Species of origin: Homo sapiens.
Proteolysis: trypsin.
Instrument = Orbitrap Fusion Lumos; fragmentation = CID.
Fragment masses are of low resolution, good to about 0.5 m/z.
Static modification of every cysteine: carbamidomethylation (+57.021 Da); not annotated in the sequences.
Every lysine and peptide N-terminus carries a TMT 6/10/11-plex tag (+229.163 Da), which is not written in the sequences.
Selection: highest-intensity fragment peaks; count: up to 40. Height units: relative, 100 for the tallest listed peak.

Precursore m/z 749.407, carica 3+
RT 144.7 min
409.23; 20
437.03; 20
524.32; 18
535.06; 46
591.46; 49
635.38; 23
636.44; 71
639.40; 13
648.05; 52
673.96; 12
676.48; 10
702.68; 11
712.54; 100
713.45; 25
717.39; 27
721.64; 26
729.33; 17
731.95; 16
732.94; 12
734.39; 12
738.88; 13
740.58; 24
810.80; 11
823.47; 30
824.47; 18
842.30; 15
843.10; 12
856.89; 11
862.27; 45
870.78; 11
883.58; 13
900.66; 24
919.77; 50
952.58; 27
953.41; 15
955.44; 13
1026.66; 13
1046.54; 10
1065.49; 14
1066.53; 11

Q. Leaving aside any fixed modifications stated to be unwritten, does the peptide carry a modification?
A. Negative.

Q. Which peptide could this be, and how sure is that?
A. RFGPNVPALLEAIDDAYR
Est. probability: 99%
Lower-ranked matches: n/a

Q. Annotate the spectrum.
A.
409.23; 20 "y_3"
437.03; 20 "unassigned"
524.32; 18 "y_4"
535.06; 46 "b_8(2+)"
591.46; 49 "b_9(2+)"
635.38; 23 "unassigned"
636.44; 71 "unassigned"
639.40; 13 "y_5"
648.05; 52 "b_10(2+)"
673.96; 12 "y_12(2+)"
676.48; 10 "unassigned"
702.68; 11 "unassigned"
712.54; 100 "b_11(2+)"
713.45; 25 "unassigned"
717.39; 27 "unassigned"
721.64; 26 "unassigned"
729.33; 17 "unassigned"
731.95; 16 "unassigned"
732.94; 12 "unassigned"
734.39; 12 "y_6-18"
738.88; 13 "unassigned"
740.58; 24 "unassigned"
810.80; 11 "unassigned"
823.47; 30 "y_7"
824.47; 18 "y_7+i"
842.30; 15 "unassigned"
843.10; 12 "unassigned"
856.89; 11 "unassigned"
862.27; 45 "b_14(2+)"
870.78; 11 "unassigned"
883.58; 13 "b_6-17"
900.66; 24 "b_6"
919.77; 50 "b_15(2+)"
952.58; 27 "y_8"
953.41; 15 "y_8+i"
955.44; 13 "b_16(2+)"
1026.66; 13 "unassigned"
1046.54; 10 "unassigned"
1065.49; 14 "y_9"
1066.53; 11 "y_9+i"

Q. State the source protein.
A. Structural maintenance of chromosomes protein 6 (SMC6, Q96SB8), residues 479 to 496.

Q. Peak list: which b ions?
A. b6, b8, b9, b10, b11, b14, b15 and b16.

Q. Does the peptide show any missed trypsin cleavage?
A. After R1; 1 in total.